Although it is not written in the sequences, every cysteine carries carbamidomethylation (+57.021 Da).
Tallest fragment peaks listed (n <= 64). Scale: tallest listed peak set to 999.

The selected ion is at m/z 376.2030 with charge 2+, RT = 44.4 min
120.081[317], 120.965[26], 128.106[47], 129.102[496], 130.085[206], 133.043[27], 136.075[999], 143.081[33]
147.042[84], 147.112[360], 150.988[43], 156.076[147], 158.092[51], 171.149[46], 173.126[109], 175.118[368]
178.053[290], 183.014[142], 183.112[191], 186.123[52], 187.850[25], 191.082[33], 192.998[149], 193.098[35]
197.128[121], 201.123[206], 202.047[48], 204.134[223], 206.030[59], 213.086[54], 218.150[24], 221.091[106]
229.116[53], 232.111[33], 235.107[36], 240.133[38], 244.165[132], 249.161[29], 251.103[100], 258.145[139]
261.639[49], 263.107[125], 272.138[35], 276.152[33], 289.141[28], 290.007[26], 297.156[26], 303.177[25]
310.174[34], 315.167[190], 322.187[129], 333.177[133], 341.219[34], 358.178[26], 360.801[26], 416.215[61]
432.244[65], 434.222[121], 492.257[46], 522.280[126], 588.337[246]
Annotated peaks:
147.11	y1 +K
204.13	y2 +G
333.18	y3 +E
432.24	y4 +V
588.34	y6 +GV
221.09	b2 +YG
129.10	y1-H2O
130.09	y1-NH3
186.12	y2-H2O
315.17	y3-H2O
193.10	a2
136.08	Imm-Y
Peptide candidates:
- YGVVEGK [99%]
Modified residues: none; Precursor error: +0.3 ppm; Share of listed intensity explained: 43%; Bond coverage: 6 of 6; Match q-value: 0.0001; Source protein: Fructose-2,6-bisphosphatase TIGAR (TIGAR, Q9NQ88); Location: 92-98; Taxon: Homo sapiens; Order not shown by the fragments: none

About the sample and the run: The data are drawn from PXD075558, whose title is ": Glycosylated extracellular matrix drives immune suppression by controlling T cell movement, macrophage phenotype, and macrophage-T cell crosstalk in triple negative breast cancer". The sample was sourced from Homo sapiens. Digestion protease: trypsin. MS used: Q Exactive.